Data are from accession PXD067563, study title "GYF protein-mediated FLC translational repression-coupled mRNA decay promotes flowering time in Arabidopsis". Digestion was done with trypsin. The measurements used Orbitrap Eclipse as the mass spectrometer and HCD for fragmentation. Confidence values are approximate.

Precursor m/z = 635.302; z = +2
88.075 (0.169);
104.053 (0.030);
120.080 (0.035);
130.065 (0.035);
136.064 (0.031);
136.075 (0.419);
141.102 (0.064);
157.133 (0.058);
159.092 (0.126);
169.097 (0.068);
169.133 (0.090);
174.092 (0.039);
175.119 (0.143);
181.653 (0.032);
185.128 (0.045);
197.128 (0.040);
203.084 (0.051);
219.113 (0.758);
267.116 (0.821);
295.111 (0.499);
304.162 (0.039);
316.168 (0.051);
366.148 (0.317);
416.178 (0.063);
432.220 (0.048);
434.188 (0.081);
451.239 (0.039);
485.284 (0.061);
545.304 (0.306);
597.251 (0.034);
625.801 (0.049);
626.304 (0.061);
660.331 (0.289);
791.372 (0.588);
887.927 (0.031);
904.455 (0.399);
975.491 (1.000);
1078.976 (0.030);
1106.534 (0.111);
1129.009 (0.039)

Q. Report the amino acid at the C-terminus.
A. Arginine (R).

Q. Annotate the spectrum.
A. y1+ at 175.12, y2+ at 304.16, y3+ at 432.22, y4+ at 545.30, y5+ at 660.33, y6+ at 791.37, y7+ at 904.46, y8+ at 975.49, y9+ at 1106.53, b2+ at 295.11, b3+ at 366.15, a2+ at 267.12, internal-AL-CO at 157.13, internal-AL at 185.13, internal-MA at 203.08, internal-MAL at 316.17, imm. M at 104.05, imm. Y at 136.08

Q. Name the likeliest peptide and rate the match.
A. YMALMDLQER
Posterior probability: 0.99